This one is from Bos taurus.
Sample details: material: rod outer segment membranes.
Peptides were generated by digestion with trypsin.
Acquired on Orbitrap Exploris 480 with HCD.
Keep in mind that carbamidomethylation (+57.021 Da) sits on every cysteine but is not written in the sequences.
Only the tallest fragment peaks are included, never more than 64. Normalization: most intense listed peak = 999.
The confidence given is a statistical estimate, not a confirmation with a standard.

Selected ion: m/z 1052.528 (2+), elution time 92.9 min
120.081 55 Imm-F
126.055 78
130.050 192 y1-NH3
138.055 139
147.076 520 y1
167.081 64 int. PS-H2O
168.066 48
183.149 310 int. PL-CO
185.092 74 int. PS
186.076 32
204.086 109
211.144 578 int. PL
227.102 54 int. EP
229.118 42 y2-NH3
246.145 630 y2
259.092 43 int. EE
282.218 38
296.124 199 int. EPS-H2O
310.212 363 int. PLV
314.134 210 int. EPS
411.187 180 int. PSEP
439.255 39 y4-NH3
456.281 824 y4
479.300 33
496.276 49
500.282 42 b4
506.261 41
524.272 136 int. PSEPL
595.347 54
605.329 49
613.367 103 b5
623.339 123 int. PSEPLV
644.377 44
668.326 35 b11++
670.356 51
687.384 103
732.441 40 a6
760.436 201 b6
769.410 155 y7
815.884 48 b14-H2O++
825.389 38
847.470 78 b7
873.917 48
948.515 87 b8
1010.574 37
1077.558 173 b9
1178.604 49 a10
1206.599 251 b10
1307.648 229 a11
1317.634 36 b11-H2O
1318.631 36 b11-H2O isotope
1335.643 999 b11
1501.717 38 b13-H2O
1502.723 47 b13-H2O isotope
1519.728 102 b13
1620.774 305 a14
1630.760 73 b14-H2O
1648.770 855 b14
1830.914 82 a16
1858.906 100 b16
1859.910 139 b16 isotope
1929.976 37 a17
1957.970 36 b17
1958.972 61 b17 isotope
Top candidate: LRETLFSTEEEPSEPLVQ
Certainty: 99%
Monoisotopic mass: 2103.0372 Da
Explained intensity: 90%
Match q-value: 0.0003
Precursor neutral mass: 2103.041 Da
Cleavage: one end was not made by the enzyme
Residues the ladder does not order: L1-T4, P12-S13, P15-L16